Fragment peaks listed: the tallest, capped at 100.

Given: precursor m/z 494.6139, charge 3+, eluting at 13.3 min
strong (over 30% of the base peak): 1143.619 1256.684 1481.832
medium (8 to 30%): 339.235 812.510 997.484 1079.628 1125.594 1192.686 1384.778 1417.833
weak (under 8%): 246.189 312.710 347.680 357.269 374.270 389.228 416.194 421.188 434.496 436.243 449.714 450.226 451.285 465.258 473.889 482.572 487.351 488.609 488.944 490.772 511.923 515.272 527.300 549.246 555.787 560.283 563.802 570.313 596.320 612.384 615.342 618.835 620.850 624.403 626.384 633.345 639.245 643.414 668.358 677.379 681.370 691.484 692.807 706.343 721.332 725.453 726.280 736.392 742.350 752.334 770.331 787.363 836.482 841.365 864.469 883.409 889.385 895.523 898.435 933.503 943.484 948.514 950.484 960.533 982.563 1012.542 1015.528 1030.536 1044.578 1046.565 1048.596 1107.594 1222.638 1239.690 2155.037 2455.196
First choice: PKIPSM[+15.9949]STHIKVK 0.99
Modifications: oxidation on M6 | Monoisotopic mass: 1480.8436 Da | Mass error: -16.0 ppm | Source protein: Neurofilament heavy polypeptide (Nefh, P16884) | Protein positions: 423-435 | Organism: Rattus norvegicus | Neutral mass: 1480.820 Da | Stretches of unproven order: S5-M6
Peak identities: 374.27: y3, 487.35: y4, 624.40: y5, 312.71: y5(2+), 725.45: y6, 812.51: y7, 1046.57: y9, 1143.62: y10, 1256.68: y11, 1384.78: y12, 339.24: b3, 618.84: b11(2+), 668.36: b12(2+), 895.52: y8-64, 982.56: y9-64, 515.27: y9-17(2+), 1125.59: y10-18, 563.80: y10-17(2+), 1192.69: y11-64, 1239.69: y11-17, 1044.58: b10-64, 488.61: p-18(3+), 488.94: p-17(3+), 1481.83: p

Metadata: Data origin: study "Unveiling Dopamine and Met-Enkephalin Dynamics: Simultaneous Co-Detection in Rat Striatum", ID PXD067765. Organism of origin: Rattus norvegicus. The sample: material: striatal slice releasate; extract: C18 microbead capture. No protease was used to prepare these peptides. The spectra were recorded on timsTOF Pro 2.